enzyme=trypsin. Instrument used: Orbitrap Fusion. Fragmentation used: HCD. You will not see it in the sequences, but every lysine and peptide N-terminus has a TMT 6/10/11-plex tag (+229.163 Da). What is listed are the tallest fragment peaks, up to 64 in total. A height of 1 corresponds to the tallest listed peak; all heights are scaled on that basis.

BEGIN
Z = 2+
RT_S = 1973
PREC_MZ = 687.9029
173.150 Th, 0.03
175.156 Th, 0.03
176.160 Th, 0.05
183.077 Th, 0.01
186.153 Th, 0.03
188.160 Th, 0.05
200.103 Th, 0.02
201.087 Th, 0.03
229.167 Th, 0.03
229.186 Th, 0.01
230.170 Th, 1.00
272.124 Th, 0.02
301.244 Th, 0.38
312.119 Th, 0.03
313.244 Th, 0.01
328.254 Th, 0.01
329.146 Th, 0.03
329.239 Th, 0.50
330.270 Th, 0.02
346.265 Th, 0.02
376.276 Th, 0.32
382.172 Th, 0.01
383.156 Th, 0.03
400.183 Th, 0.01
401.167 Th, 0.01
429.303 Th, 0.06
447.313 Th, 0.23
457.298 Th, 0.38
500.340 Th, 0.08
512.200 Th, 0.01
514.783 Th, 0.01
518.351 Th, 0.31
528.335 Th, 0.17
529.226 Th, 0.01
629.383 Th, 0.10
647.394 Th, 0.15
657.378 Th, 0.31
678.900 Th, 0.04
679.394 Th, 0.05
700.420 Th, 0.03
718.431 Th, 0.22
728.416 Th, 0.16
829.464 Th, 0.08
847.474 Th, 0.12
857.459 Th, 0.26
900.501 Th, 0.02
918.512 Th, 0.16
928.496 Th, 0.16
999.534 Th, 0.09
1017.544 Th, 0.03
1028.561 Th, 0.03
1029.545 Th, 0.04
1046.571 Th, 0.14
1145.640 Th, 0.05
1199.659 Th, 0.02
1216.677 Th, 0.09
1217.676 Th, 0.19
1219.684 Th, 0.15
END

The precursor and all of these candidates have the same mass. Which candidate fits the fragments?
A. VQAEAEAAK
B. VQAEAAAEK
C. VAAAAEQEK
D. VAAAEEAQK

A. In terms of matched b and y ions, the counts are 16 for A, 12 for B, 4 for C and 4 for D.

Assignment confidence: almost certain
Fragment ions:
whole tag	230.170
b1	329.239
a1	301.244
b2	457.298
y1	376.276
y3	518.351
b4	657.378
b6	857.459
y2	447.313
y5	718.431
b3	528.335
b5	728.416
b7	928.496
y7	918.512
y4	647.394
y8	1046.571
y6	847.474
y4-H2O	629.383
b8	999.534
a3	500.340
y6-H2O	829.464
a2	429.303
precursor-NH3++	679.394
precursor-H2O++	678.900
y8-NH3	1029.545
y5-H2O	700.420
y8-H2O	1028.561
internal AE	201.087
internal QAE	329.146
internal AEA	272.124
y7-H2O	900.501
internal QA	200.103
internal QAEA	400.183
internal AE-H2O	183.077
y8-H2O++	514.783
internal AEAE	401.167